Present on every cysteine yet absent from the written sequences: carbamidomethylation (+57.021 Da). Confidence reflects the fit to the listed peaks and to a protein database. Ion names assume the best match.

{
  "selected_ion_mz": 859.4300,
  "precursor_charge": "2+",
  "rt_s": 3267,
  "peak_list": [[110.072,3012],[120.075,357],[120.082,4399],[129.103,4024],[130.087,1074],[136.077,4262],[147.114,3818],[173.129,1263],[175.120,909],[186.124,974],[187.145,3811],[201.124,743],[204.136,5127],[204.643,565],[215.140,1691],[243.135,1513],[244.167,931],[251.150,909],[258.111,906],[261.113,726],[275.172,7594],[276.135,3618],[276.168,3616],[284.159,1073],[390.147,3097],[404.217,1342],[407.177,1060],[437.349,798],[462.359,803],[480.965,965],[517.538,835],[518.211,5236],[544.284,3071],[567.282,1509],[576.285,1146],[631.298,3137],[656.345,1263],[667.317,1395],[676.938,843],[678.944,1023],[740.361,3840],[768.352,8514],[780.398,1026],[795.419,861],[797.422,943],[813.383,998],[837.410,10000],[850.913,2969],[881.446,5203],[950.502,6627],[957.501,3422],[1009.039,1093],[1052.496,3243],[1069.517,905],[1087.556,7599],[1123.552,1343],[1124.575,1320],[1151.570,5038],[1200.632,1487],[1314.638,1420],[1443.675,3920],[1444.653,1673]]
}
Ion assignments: 147.114 (y1 +K), 204.136 (y2 +G), 275.172 (y3 +A), 404.217 (y4 +E), 567.282 (y5 +Y), 780.398 (y7 +NV), 837.410 (y8 +G), 950.502 (y9 +I), 1087.556 (y10 +H), 544.284 (y10++), 1200.632 (y11 +L), 390.147 (b3 +[Gln->pyro-Glu]-QMF), 518.211 (b4 +Q), 631.298 (b5 +L), 768.352 (b6 +H), 881.446 (b7 +I), 1052.496 (b9 +GN), 1151.570 (b10 +V), 576.285 (b10++), 1314.638 (b11 +Y), 1443.675 (b12 +E), 129.103 (y1-H2O), 130.087 (y1-NH3), 186.124 (y2-H2O), 656.345 (y12-NH3++), 740.361 (a6), 850.913 (prec-NH3++), 251.150 (int. LH), 258.111 (int. EAG), 276.135 (int. FQ), 407.177 (int. MFQ), 110.072 (Imm-H), 120.082 (Imm-F), 136.077 (Imm-Y)
Top hit: [Gln->pyro-Glu]-QMFQLHIGNVYEAGK
Certainty: 99%
Modified residues: cyclisation to pyroglutamate on the N-terminus; Molecular formula: C78H116N20O22S; Theoretical neutral mass: 1716.8294 Da; Bonds covered: 12 of 14; Protein match: HAUS augmin-like complex subunit 6 (HAUS6, Q7Z4H7); Protein's organism: Homo sapiens; Measured neutral mass: 1716.845 Da; Order taken from the database: Q1-F3

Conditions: The analysed material came from Homo sapiens. The protein sample was treated with trypsin for digestion. Fragmentation | HCD.